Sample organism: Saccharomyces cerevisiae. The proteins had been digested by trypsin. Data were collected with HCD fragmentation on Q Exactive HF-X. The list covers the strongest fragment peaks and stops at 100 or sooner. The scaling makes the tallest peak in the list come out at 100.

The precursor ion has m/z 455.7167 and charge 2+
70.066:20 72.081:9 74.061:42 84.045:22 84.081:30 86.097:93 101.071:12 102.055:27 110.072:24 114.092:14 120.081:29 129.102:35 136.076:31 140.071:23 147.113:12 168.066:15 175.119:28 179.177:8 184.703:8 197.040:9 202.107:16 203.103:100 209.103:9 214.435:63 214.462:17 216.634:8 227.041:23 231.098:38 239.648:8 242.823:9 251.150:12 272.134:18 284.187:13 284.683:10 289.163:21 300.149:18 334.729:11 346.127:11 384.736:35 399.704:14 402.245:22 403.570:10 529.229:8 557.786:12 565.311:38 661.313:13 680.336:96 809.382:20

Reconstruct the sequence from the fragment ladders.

Precursor m/z 455.7167, charge 2+, neutral mass 909.419 Da.

y series read C-terminus first; origin at water plus a proton (19.018):
y1 175.119: +156.101 = R
y2 289.163: +114.044 = N
y3 402.245: +113.082 = L/I
y4 565.311: +163.066 = Y
y5 680.336: +115.025 = D
y6 809.382: +129.046 = E
MH+ - last y ion: 101.04 = T

b series from the N-terminal end, starting value H+ (1.007):
b2 231.098: +230.091 = possibly E + T, or M + V (order not shown)
b3 346.127: +115.029 = D

The spectrum is assigned to TEDYLNR, calculated mass 909.419 Da. The steps do not tell L from I, so the letters chosen there are not shown by the ladders.

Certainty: 0.99
Peak labels: 175.119: y1+; 289.163: y2+; 402.245: y3+; 565.311: y4+; 680.336: y5+; 809.382: y6+; 231.098: b2+; 346.127: b3+; 272.134: y2-NH3+; 74.061: a1+; 203.103: a2+; 84.045: imm. E-H2O; 86.097: imm. L/I; 102.055: imm. E; 136.076: imm. Y